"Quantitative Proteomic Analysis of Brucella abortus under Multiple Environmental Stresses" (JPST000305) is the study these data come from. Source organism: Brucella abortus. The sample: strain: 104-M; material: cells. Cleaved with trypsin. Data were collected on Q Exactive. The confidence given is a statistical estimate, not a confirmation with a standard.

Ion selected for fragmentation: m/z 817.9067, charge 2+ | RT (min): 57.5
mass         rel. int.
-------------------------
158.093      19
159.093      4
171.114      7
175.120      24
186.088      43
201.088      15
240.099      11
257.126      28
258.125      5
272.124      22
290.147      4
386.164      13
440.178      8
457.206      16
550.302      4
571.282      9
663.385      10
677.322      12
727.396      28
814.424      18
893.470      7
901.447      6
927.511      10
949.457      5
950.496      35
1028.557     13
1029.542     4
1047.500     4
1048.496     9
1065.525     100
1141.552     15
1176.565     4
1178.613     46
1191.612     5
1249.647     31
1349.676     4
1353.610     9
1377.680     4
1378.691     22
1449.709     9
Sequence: WAADYTLSPPGMVAR [99%]
Chemical formula: C74H111N19O21S
Calculated mass: 1633.7923 Da
Precursor mass error: +4.0 ppm
Intensity explained: 22%
Bond coverage: 7 of 14
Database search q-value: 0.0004
Protein: Replication restart protein PriA (priA, Q57B83)
Residues: 100-114
Labelled peaks: y1-NH3 = 158.09 | immonium W = 159.09 | y1 = 175.12 | b2 = 258.13 | y7 = 727.40 | y8 = 814.42 | y9 = 927.51 | y10 = 1028.56 | b11-H2O = 1141.55 | y11 = 1191.61 | y13 = 1377.68